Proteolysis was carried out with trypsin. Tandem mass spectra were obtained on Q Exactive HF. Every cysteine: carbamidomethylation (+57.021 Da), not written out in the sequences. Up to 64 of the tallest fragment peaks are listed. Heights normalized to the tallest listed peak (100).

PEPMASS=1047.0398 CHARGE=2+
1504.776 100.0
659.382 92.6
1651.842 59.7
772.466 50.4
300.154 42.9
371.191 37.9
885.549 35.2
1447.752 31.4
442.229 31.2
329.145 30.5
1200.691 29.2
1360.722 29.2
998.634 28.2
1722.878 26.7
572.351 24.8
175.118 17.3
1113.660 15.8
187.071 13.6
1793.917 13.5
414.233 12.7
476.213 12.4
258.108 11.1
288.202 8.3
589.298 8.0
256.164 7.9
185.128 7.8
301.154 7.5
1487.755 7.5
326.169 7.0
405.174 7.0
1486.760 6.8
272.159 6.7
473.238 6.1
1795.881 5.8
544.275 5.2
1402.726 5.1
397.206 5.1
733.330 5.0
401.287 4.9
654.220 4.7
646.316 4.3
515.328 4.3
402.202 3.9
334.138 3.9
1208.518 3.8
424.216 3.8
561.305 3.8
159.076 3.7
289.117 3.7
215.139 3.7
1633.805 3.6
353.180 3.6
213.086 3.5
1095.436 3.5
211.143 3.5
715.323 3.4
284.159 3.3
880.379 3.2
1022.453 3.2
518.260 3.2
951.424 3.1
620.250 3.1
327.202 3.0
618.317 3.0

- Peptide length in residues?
  Number of residues: 20.

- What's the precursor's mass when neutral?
  The m/z less the proton mass (1.00728), all multiplied by 2, is 2092.065 Da.

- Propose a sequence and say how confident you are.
  DAIAAFGSCSDLLISGNLIR
ID confidence: near certain, 99%

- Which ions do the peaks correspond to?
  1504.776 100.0 y14
659.382 92.6 y6
1651.842 59.7 y15
772.466 50.4 y7
300.154 42.9 b3
371.191 37.9 b4
885.549 35.2 y8
1447.752 31.4 y13
442.229 31.2 b5
329.145 30.5 n/a
1200.691 29.2 y11
1360.722 29.2 y12
998.634 28.2 y9
1722.878 26.7 y16
572.351 24.8 y5
175.118 17.3 y1
1113.660 15.8 y10
187.071 13.6 b2
1793.917 13.5 y17
414.233 12.7 a5
476.213 12.4 n/a
258.108 11.1 n/a
288.202 8.3 y2
589.298 8.0 b6
256.164 7.9 internal-AIA
185.128 7.8 internal-AI
301.154 7.5 n/a
1487.755 7.5 y14-NH3
326.169 7.0 n/a
405.174 7.0 n/a
1486.760 6.8 y14-H2O
272.159 6.7 a3
473.238 6.1 n/a
1795.881 5.8 n/a
544.275 5.2 n/a
1402.726 5.1 n/a
397.206 5.1 n/a
733.330 5.0 n/a
401.287 4.9 y3
654.220 4.7 n/a
646.316 4.3 b7
515.328 4.3 y4
402.202 3.9 n/a
334.138 3.9 n/a
1208.518 3.8 b12
424.216 3.8 b5-H2O
561.305 3.8 a6
159.076 3.7 a2
289.117 3.7 n/a
215.139 3.7 n/a
1633.805 3.6 n/a
353.180 3.6 b4-H2O
213.086 3.5 n/a
1095.436 3.5 b11
211.143 3.5 n/a
715.323 3.4 n/a
284.159 3.3 n/a
880.379 3.2 n/a
1022.453 3.2 n/a
518.260 3.2 n/a
951.424 3.1 n/a
620.250 3.1 n/a
327.202 3.0 internal-AIAA
618.317 3.0 n/a

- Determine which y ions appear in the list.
  y1, y2, y3, y4, y5, y6, y7, y8, y9, y10, y11, y12, y13, y14, y15, y16 and y17.

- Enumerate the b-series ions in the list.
  b2, b3, b4, b5, b6, b7, b11 and b12.